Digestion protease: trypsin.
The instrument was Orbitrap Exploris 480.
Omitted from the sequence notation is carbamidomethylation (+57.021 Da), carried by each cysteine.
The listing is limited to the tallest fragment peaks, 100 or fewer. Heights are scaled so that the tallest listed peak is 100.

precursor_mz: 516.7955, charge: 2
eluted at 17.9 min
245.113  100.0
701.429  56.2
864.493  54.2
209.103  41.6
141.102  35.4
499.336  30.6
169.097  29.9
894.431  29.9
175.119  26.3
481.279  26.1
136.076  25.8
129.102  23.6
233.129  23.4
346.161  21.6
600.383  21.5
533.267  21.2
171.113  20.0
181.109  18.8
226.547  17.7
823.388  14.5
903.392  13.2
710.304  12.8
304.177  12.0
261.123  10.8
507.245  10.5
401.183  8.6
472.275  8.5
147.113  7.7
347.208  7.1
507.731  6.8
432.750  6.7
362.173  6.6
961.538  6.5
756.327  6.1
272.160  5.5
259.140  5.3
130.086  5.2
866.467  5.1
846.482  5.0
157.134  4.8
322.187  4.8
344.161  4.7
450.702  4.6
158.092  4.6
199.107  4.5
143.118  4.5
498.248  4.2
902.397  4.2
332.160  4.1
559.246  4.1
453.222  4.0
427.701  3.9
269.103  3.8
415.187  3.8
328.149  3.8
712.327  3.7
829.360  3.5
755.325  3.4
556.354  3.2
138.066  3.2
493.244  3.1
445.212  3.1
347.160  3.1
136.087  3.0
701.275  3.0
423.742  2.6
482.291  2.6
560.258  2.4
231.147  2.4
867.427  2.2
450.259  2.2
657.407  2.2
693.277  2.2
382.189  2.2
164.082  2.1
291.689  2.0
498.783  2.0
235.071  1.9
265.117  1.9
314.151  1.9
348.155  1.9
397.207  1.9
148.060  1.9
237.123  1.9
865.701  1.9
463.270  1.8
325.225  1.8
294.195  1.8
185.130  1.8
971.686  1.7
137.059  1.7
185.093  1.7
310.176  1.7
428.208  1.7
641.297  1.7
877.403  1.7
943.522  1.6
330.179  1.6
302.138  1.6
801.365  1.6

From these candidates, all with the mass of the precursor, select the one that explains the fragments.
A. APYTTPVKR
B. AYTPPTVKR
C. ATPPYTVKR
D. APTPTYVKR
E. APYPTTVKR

The answer is A.

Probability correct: 99%
Annotation: 136.08 is imm Y; 141.10 is a2; 158.09 is y1-NH3; 169.10 is b2; 175.12 is y1; 291.69 is y5-H2O(2+); 314.15 is b3-H2O; 325.23 is internal PVK; 332.16 is b3; 344.16 is internal PYT-H2O; 362.17 is internal PYT; 423.74 is y7-H2O(2+); 432.75 is y7(2+); 472.28 is y8-H2O(2+); 481.28 is y8(2+); 499.34 is y4; 600.38 is y5; 701.43 is y6; 846.48 is y7-H2O; 864.49 is y7; 961.54 is y8